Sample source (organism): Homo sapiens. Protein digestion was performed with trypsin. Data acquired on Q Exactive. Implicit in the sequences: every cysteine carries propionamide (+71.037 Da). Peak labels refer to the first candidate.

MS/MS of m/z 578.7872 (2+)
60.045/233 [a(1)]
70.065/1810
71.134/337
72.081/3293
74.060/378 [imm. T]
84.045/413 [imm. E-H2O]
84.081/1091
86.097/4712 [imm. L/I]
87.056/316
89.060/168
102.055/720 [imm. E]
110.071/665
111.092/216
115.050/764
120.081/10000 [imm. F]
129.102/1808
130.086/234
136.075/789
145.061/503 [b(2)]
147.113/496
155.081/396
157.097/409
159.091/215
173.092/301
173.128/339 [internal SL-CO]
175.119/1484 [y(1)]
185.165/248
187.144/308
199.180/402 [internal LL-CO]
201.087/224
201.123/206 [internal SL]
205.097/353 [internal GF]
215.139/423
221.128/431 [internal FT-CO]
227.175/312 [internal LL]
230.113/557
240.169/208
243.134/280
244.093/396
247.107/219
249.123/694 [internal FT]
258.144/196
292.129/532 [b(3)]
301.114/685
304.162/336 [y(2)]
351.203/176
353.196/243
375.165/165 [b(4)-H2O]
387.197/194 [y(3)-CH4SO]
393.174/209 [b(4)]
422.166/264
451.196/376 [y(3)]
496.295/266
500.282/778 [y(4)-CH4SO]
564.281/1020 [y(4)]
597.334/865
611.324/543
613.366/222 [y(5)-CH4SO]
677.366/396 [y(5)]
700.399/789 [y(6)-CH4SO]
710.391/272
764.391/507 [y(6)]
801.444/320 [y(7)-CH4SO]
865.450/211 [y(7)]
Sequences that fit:
1) SGFTSLLM(ox)ER	0.99
Modified residues: oxidation on M8; Theoretical neutral mass: 1155.5594 Da; Precursor error: +0.4 ppm; Backbone bonds with an ion: 8 of 9; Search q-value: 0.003; Precursor neutral mass: 1155.560 Da; Stretches of unproven order: S1-G2